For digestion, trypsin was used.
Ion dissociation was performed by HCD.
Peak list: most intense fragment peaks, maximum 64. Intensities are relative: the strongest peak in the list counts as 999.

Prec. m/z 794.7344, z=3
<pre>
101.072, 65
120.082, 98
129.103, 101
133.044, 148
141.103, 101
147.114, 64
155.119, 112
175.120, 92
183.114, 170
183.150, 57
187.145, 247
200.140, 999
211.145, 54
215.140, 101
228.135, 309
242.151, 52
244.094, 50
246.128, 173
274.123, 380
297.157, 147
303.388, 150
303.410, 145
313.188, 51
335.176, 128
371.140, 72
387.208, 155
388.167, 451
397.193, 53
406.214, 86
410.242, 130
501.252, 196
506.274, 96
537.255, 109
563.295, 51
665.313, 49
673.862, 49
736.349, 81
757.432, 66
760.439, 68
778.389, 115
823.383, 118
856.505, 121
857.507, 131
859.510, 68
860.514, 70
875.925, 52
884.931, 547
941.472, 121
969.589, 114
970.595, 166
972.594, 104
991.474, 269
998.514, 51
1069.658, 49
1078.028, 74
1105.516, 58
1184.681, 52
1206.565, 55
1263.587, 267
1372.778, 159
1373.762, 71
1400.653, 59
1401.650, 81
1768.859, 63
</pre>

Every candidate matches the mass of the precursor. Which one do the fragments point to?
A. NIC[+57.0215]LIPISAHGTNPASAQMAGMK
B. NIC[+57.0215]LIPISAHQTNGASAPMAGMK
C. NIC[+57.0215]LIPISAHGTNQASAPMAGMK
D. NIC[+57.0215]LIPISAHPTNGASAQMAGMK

NIC[+57.0215]LIPISAHGTNPASAQMAGMK, choice A. For the b and y ions, the match counts are 19 for A, 14 for B, 17 for C and 16 for D.

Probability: 99%
Assigned peaks:
200.140	a2
884.931	y18++
388.167	b3
274.123	internal IC[+57.0215]
228.135	b2
991.474	y10
1263.587	y13
501.252	b4
246.128	internal IC[+57.0215]-CO
387.208	internal IC[+57.0215]L
133.044	C(cam) immonium
335.176	y3
941.472	y19++
823.383	y8
537.255	y5
129.103	y1-H2O
506.274	internal PISAH
406.214	y4
736.349	y7
1401.650	y14 isotope
1078.028	y21++
371.140	b3-NH3
101.072	Q immonium
147.114	y1
1768.859	y18
1400.653	y14
1105.516	y11
183.150	internal IP-CO
1206.565	y12
211.145	internal IP
875.925	y18-H2O++
563.295	internal PISAHG
665.313	y6